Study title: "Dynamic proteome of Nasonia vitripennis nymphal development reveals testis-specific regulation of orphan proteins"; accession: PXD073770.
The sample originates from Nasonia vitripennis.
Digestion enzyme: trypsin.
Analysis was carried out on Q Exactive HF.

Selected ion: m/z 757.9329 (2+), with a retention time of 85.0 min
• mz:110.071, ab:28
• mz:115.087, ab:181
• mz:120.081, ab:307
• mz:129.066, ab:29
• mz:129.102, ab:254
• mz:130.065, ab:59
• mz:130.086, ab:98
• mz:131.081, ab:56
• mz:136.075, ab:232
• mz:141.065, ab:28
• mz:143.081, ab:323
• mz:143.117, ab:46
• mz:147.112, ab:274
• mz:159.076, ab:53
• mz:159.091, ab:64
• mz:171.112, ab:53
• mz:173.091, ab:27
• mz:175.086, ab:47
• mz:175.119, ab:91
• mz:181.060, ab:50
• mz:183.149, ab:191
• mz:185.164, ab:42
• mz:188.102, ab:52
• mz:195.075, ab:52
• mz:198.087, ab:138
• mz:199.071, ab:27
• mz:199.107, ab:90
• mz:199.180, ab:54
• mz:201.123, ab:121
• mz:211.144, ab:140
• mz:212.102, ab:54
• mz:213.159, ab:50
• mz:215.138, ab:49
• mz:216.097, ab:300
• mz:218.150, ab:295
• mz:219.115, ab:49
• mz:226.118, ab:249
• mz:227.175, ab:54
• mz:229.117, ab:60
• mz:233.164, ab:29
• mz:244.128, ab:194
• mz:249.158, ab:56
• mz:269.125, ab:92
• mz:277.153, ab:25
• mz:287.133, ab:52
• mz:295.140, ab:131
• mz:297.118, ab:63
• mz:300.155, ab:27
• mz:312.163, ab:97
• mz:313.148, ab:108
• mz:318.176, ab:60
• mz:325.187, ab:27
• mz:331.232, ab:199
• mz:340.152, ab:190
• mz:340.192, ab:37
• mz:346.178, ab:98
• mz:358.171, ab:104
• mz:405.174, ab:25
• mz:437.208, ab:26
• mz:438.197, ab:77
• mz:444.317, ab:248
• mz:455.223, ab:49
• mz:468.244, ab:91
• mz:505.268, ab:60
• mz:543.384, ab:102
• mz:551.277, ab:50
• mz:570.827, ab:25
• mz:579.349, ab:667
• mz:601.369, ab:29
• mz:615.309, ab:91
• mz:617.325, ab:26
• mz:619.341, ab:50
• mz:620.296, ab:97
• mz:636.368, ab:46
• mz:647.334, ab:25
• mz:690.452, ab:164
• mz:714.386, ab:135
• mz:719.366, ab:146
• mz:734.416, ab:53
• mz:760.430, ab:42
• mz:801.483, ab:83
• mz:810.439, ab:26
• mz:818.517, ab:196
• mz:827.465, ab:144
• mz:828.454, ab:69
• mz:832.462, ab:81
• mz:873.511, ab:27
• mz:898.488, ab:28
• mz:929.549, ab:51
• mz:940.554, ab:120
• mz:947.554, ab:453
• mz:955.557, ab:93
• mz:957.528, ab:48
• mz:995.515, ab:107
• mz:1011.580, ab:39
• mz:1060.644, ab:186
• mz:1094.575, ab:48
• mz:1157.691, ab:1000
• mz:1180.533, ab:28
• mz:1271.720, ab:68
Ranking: {"AATNPLEQFVLLAK": 0.99}
Modified residues: none
Molecular formula: C70H115N17O20
Precursor mass error: +0.5 ppm
Backbone bonds with an ion: 12 of 13
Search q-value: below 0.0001
From protein: PCI domain-containing protein (100115735, A0A7M7LV30)
Ion assignments: 1157.69 (y10+), 579.35 (y10++), 947.55 (y8+), 143.08 (b2+), 120.08 (immonium F), 216.10 (internal-TN), 218.15 (y2+), 147.11 (y1+), 129.10 (y1-H2O+), 226.12 (b3-H2O+), 444.32 (y4+), 331.23 (y3+), 818.52 (y7+), 244.13 (b3+), 183.15 (internal-PL-CO), 1060.64 (y9+), 115.09 (a2+), 690.45 (y6+), 211.14 (internal-PL), 198.09 (internal-TN-H2O), 295.14 (internal-TNP-H2O), 201.12 (y2-NH3+), 313.15 (internal-TNP), 358.17 (b4+), 543.38 (y5+), 130.09 (y1-NH3+), 269.13 (internal-ATN-H2O), 615.31 (internal-PLEQF), 468.24 (internal-PLEQ), 801.48 (y7-NH3+), 438.20 (b5-NH3+), 1271.72 (y11+), 212.10 (internal-NP), 199.18 (internal-LL-CO), 227.18 (internal-LL), 287.13 (internal-ATN), 188.10 (internal-TN-CO), 929.55 (y8-H2O+), 213.16 (internal-VL), 551.28 (b6-NH3+), 455.22 (b5+), 636.37 (y11++), 185.16 (internal-VL-CO), 325.19 (internal-NPL), 173.09 (internal-AT), 437.21 (b5-H2O+), 405.17 (internal-EQF)